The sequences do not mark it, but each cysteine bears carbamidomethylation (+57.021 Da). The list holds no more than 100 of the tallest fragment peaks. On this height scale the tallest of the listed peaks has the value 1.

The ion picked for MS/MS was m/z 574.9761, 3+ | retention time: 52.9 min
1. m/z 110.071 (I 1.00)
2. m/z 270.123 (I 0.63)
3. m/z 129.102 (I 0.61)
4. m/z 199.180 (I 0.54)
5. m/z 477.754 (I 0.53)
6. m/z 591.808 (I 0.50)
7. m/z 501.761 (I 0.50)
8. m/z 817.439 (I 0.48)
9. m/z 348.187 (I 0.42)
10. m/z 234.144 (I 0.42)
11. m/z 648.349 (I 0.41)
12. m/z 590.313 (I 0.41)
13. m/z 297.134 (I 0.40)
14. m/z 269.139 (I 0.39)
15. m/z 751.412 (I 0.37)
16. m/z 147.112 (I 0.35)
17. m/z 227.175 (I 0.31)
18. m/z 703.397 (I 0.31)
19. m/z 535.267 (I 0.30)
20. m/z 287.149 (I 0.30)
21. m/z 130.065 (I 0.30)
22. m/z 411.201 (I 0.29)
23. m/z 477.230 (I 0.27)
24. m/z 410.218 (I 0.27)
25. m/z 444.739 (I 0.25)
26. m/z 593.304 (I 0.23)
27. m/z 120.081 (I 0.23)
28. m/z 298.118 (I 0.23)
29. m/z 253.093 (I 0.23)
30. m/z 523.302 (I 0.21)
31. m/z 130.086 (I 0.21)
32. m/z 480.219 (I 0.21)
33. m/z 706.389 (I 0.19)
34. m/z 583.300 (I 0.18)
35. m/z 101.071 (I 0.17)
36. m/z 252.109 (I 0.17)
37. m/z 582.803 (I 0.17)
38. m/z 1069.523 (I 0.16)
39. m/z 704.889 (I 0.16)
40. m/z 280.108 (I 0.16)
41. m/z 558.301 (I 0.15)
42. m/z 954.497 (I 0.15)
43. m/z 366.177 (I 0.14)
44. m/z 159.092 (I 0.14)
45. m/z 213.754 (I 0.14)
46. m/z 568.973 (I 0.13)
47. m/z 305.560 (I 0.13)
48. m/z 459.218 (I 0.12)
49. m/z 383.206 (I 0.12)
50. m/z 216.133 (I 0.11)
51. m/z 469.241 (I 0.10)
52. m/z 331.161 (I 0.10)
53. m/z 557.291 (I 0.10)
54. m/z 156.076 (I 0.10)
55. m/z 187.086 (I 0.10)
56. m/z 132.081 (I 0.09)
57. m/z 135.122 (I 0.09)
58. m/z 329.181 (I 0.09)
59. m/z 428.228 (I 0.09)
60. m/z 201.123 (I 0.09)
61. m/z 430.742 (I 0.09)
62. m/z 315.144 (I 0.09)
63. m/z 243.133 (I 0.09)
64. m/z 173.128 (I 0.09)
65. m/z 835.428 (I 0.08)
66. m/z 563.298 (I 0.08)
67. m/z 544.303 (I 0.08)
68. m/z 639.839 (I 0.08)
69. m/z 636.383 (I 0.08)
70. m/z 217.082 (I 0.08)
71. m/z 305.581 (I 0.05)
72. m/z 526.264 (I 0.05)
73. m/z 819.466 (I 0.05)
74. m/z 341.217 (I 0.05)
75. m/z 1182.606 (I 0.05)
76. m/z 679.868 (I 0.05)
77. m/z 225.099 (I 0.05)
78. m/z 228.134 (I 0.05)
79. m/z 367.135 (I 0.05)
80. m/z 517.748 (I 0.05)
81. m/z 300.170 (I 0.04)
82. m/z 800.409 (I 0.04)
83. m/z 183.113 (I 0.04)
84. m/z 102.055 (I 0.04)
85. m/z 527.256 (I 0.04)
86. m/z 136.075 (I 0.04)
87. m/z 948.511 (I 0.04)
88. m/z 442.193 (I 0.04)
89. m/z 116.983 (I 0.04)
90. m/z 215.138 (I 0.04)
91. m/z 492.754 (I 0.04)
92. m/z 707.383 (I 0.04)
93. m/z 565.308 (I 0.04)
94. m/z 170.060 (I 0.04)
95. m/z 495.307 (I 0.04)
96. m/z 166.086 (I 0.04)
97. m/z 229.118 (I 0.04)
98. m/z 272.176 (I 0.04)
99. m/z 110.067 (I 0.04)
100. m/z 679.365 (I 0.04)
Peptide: QWLILDHNLLENSK
Confidence: 0.99
Next best: none found
Modified residues: none
Error: -2.1 ppm
Bond coverage: 12 of 13
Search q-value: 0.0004
Species: Mus musculus
Observed mass: 1721.906 Da
Termini: one end was not made by the enzyme
Fragment annotation: 110.071 immonium H, 129.102 y1-18, 199.180 int(LI-28), 477.754 y8^2+, 591.808 y10^2+, 501.761 b8-18^2+, 817.439 y7, 348.187 y3, 234.144 y2, 648.349 y11^2+, 590.313 y5, 297.134 b2-18, 751.412 b6-18, 147.112 y1, 227.175 int(LI), 703.397 y6, 535.267 y9^2+, 287.149 a2, 411.201 b3-17, 477.230 y4, 410.218 b3-18, 444.739 b7-18^2+, 298.118 b2-17, 253.093 int(DH), 523.302 b4-18, 130.086 y1-17, 480.219 int(LDHN), 583.300 y10-17^2+, 101.071 a1, 252.109 int(HN), 582.803 y10-18^2+, 1069.523 y9, 704.889 y12^2+, 558.301 b9-18^2+, 954.497 y8, 366.177 int(LDH), 159.092 immonium W, 568.973 precursor-18^3+, 459.218 y4-18, 216.133 y2-18, 469.241 y8-17^2+, 331.161 y3-17, 428.228 b3, 201.123 int(LD-28), 315.144 b2, 243.133 int(LE), 639.839 y11-17^2+, 636.383 b5-18, 526.264 y9-18^2+, 341.217 int(NLL), 1182.606 y10, 679.868 b11-18^2+ M+1, 225.099 int(DH-28), 228.134 int(NL), 367.135 int(DHN), 300.170 int(WL), 800.409 y7-17, 102.055 immonium E, 215.138 int(LE-28), 166.086 y3-17^2+, 229.118 int(LD), 272.176 int(WL-28), 679.365 b11-18^2+

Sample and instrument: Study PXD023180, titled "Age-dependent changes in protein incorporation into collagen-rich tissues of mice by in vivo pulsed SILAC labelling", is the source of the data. Biological source: Mus musculus. Conditions of this sample: treatment: pulsed SILAC heavy lysine diet. The proteins had been digested by trypsin. Peptides were fragmented with HCD.